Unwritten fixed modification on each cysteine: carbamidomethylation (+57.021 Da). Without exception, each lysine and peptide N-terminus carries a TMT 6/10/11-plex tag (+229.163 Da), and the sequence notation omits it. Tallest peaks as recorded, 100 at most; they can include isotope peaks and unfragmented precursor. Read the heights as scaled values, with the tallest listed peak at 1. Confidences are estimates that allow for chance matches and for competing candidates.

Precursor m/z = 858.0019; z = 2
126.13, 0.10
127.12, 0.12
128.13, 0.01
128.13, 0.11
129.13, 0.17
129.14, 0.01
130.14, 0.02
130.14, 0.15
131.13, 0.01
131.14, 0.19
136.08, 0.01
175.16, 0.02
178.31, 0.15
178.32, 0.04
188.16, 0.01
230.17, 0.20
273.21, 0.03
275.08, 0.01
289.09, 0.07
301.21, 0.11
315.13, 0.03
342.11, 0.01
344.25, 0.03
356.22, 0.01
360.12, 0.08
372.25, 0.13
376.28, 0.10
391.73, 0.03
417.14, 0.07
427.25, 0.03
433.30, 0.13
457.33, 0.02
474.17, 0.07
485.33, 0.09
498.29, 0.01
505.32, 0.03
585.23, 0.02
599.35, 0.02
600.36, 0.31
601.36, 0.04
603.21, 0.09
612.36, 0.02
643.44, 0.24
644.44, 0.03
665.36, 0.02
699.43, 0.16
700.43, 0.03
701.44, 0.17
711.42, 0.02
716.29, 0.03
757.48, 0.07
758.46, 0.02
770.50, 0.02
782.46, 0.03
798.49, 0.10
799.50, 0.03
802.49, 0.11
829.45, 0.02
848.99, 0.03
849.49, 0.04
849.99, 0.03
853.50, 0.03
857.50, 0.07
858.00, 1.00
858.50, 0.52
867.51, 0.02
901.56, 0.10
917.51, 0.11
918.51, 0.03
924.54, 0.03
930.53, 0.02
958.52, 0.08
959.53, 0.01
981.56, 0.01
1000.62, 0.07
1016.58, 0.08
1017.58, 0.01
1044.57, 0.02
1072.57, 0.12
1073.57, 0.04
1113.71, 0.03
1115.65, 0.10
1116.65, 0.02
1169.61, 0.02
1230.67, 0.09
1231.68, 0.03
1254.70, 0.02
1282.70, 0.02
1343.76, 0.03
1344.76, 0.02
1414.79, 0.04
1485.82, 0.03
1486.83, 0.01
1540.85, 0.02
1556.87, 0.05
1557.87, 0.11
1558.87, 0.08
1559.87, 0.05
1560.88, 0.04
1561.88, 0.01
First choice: AAIDVVCNPLGK - 0.99
Mass error: +2.3 ppm | Share of listed intensity explained: 73% | Cleavages seen: 11 of 11 | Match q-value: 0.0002 | Order not shown by the fragments: none
Ions assigned: 126.13 [reporter ion] | 127.12 [reporter ion] | 128.13 [reporter ion] | 128.13 [reporter ion] | 129.13 [reporter ion] | 129.14 [reporter ion] | 130.14 [reporter ion] | 130.14 [reporter ion] | 131.13 [reporter ion] | 131.14 [reporter ion] | 230.17 [whole tag] | 273.21 [a1] | 275.08 [int. CN] | 301.21 [b1] | 344.25 [a2] | 372.25 [b2] | 376.28 [y1] | 427.25 [int. IDVV] | 433.30 [y2] | 457.33 [a3] | 485.33 [b3] | 600.36 [b4] | 601.36 [b4 isotope] | 643.44 [y4] | 644.44 [y4 isotope] | 699.43 [b5] | 700.43 [b5 isotope] | 757.48 [y5] | 770.50 [a6] | 798.49 [b6] | 799.50 [b6 isotope] | 848.99 [precursor-H2O++] | 849.49 [precursor-NH3++] | 849.99 [precursor-NH3++ isotope] | 858.00 [precursor++] | 858.50 [precursor++ isotope] | 917.51 [y6] | 918.51 [y6 isotope] | 930.53 [a7] | 958.52 [b7] | 959.53 [b7 isotope] | 1016.58 [y7] | 1017.58 [y7 isotope] | 1044.57 [a8] | 1072.57 [b8] | 1073.57 [b8 isotope] | 1115.65 [y8] | 1116.65 [y8 isotope] | 1169.61 [b9] | 1230.67 [y9] | 1231.68 [y9 isotope] | 1254.70 [a10] | 1282.70 [b10] | 1343.76 [y10] | 1344.76 [y10 isotope] | 1414.79 [y11]

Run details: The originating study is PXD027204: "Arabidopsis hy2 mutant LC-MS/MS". Derived from Arabidopsis thaliana. Experimental condition: strain: Col-4; material: seedlings; genotype: wild type; medium: half-strength Murashige and Skoog, 1% sucrose, agar; fraction: 5. Protease: trypsin. The mass spectrometer used was Orbitrap Fusion Lumos, with HCD as the fragmentation method.